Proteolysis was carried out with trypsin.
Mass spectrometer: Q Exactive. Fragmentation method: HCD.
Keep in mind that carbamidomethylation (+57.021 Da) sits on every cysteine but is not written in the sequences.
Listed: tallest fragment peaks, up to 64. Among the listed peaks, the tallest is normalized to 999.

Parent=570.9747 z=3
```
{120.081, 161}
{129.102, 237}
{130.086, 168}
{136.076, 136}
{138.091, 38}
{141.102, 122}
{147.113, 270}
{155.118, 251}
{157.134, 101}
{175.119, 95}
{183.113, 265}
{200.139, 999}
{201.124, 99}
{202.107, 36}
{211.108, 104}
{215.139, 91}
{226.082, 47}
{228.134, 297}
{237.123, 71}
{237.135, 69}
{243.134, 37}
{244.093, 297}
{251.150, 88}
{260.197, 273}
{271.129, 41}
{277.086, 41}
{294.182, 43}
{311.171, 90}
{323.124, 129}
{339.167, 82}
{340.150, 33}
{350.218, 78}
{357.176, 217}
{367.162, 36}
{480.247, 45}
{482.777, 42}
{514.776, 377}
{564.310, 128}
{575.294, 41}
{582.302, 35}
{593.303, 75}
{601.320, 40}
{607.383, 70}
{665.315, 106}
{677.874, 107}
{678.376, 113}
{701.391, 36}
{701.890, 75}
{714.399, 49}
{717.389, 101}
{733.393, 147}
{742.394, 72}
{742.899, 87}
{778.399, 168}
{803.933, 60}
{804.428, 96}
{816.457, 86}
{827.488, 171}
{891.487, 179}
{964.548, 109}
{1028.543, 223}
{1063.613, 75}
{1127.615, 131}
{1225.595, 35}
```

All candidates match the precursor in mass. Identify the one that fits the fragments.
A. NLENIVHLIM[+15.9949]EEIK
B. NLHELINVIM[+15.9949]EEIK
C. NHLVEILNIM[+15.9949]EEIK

Answer: A, NLENIVHLIM[+15.9949]EEIK. Matched b and y ions: 13 for A, 6 for B and 5 for C.

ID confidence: 0.99
Assigned peaks:
| m/z | ion |
|---|---|
| 200.139 | a(2) |
| 514.776 | y(8)++ |
| 228.134 | b(2) |
| 244.093 | EN internal |
| 260.197 | y(2) |
| 147.113 | y(1) |
| 129.102 | y(1)-H2O |
| 1028.543 | y(8) |
| 357.176 | b(3) |
| 891.487 | y(7) |
| 827.488 | y(7)-CH4SO |
| 778.399 | y(6) |
| 130.086 | y(1)-NH3 |
| 733.393 | y(12)-H2O++ |
| 1127.615 | y(9) |
| 564.310 | y(9)++ |
| 678.376 | y(11)++ M+1 |
| 964.548 | y(8)-CH4SO |
| 677.874 | y(11)++ |
| 665.315 | y(5) |
| 211.108 | b(2)-NH3 |
| 215.139 | LE-CO internal |
| 251.150 | HL internal |
| 742.899 | y(12)++ M+1 |
| 339.167 | b(3)-H2O |
| 350.218 | IVH internal |
| 1063.613 | y(9)-CH4SO |
| 742.394 | y(12)++ |
| 237.135 | VH internal |
| 714.399 | y(6)-CH4SO |
| 226.082 | EN-H2O internal |
| 482.777 | y(8)-CH4SO++ |
| 277.086 | M[+15.9949]E internal |
| 601.320 | y(5)-CH4SO |
| 243.134 | LE internal |
| 340.150 | b(3)-NH3 |